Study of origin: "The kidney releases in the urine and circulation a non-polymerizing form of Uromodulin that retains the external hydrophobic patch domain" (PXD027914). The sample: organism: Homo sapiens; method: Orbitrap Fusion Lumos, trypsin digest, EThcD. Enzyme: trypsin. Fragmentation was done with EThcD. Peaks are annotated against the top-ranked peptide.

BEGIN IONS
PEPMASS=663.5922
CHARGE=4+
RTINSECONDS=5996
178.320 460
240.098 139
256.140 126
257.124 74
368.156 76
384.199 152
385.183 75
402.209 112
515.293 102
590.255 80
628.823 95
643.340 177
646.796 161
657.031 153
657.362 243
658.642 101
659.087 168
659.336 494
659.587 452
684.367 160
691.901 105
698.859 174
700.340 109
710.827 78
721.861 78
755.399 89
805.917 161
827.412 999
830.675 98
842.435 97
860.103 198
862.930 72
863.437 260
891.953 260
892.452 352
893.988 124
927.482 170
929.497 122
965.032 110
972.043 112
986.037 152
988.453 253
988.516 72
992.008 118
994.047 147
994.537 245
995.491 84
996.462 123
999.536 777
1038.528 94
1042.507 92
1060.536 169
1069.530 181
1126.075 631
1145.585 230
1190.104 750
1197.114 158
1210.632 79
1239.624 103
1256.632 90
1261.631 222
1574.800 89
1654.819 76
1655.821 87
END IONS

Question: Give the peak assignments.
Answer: [(240.10, "b2-17"), (257.12, "b2"), (368.16, "b3-17"), (385.18, "b3"), (402.21, "c3"), (515.29, "c4"), (628.82, "z12^2"), (659.09, "precursor-18^4"), (659.34, "precursor-17^4"), (659.59, "precursor-17^4 13C"), (698.86, "c11^2"), (721.86, "z13^2"), (755.40, "c12^2"), (805.92, "c13^2"), (827.41, "z15^2"), (863.44, "c14^2"), (927.48, "z9"), (992.01, "c17^2"), (999.54, "c8"), (1042.51, "z10"), (1060.54, "c18^2"), (1069.53, "z19^2"), (1126.08, "z20^2"), (1145.59, "c20^2"), (1190.10, "z21^2"), (1210.63, "c10"), (1256.63, "z12"), (1261.63, "c22^2"), (1654.82, "z15+1"), (1655.82, "z15+1 13C")]

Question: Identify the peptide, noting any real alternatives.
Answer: QQQIYAHLNPWITDGSIHAVTMK
Estimated probability: 0.99

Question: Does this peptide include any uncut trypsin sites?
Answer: The peptide contains none.

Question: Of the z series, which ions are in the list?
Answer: z9, z10, z12, z13, z15, z19, z20 and z21.

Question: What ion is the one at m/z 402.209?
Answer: The ion at m/z 402.209 is c3, corresponding to the first 3 residues (QQQ), charge 1+.

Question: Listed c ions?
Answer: c3, c4, c8, c10, c11, c12, c13, c14, c17, c18, c20 and c22.